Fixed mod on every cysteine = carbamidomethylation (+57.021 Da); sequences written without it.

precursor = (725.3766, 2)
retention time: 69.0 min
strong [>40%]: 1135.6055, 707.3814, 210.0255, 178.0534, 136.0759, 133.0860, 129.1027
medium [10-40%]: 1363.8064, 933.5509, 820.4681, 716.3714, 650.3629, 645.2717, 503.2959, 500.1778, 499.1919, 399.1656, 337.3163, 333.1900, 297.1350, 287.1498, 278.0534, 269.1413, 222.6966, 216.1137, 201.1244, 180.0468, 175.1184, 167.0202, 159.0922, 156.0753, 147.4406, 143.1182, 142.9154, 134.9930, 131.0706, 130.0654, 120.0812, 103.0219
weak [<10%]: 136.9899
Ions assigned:
120.08 → F immonium
159.09 → W immonium
175.12 → y_1
287.15 → a_2
297.14 → b_2-H2O
333.19 → y_3
499.19 → b_4-H2O
500.18 → b_4-NH3
503.30 → y_5
650.36 → y_6
707.38 → y_7
716.37 → precursor-H2O++
820.47 → y_8
933.55 → y_9
1135.61 → y_11
Candidate: QWSDLLGFAVASR
Probability correct: 99%
Modified residues: none
Formula: C66H100N18O19
Precursor error: -1.8 ppm
Matched intensity: 40%
Backbone bonds with an ion: 8 of 12
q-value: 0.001
Peptide ends: one end was not made by the enzyme
Order taken from the database: Q1-W2, S3-D4, A9-V10, A11-S12

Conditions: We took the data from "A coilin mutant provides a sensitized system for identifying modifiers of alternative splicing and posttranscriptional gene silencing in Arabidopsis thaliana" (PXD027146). Species of origin: Arabidopsis thaliana. Experimental condition: strain: Col-0; material: seedlings; time: 2 weeks old. Digestion of the proteins employed trypsin. Setup: Q Exactive, HCD.